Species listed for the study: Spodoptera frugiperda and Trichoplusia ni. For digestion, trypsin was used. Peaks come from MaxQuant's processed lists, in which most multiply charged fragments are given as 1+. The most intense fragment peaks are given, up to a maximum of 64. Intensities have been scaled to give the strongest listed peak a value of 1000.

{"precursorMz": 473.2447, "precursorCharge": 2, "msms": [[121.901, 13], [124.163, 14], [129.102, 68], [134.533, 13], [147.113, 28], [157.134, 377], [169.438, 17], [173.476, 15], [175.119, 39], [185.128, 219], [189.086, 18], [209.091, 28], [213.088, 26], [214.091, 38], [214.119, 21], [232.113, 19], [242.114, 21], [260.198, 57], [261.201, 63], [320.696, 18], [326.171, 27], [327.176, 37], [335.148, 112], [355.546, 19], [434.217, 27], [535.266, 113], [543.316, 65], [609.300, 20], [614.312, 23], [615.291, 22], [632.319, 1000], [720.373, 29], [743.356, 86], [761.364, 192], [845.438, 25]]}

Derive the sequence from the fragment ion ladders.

A neutral mass of 944.475 Da follows from the precursor at m/z 473.2447 with charge 2+.

y series, C-terminal residue first, counted from water plus a proton (19.018):
y1 175.119: +156.101 = R
y2 335.148: +160.029 = C(+57.02)
y3 434.217: +99.069 = V
y4 535.266: +101.049 = T
y5 632.319: +97.053 = P
y6 761.364: +129.045 = E
Last y ion to whole peptide (MH+): 184.12 = possibly A + L/I (order not shown)

Putting the steps together: [184.12]EPTVC[Carbamidomethyl]R. This is not a full sequence.

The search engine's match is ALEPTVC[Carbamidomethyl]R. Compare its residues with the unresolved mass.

The gap of 184.12 is AL, calculated 184.121.
Total: 944.475 Da calculated, 944.475 Da from the precursor.

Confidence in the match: 99%
Ion assignments: 157.134 (a2+), 175.119 (y1+), 185.128 (b2+), 335.148 (y2+), 434.217 (y3+), 535.266 (y4+), 614.312 (y5-H2O+), 615.291 (y5-NH3+), 632.319 (y5+), 743.356 (y6-H2O+), 761.364 (y6+)